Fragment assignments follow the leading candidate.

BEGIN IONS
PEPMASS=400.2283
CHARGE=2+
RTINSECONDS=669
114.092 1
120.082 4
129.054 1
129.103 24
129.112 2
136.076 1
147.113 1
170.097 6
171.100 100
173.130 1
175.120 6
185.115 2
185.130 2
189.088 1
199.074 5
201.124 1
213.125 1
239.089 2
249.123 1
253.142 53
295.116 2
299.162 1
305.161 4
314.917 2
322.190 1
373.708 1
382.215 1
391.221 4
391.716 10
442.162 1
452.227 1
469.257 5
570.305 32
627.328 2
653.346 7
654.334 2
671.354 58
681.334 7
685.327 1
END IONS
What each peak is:
- 671.354: y5
- 570.305: y4
- 391.716: prec-NH3^2+
- 653.346: y5-H2O
- 175.120: y1
- 469.257: y3
- 391.221: prec-H2O^2+
- 120.082: imm(F)
- 305.161: y2-NH3
- 322.190: y2
- 452.227: y3-NH3
- 213.125: b2-NH3
Sequences that fit:
1. KTTFFR 99%
Molecular formula: C38H58N10O9; Theoretical neutral mass: 798.4388 Da; Precursor error: +4.0 ppm; Bonds covered: 5 of 5; Source protein: Zinc finger FYVE domain-containing protein 26 (ZFYVE26, Q68DK2); Precursor neutral mass: 798.442 Da; Order taken from the database: none

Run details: organism=Homo sapiens. Enzyme: trypsin. Fragmentation mode: HCD.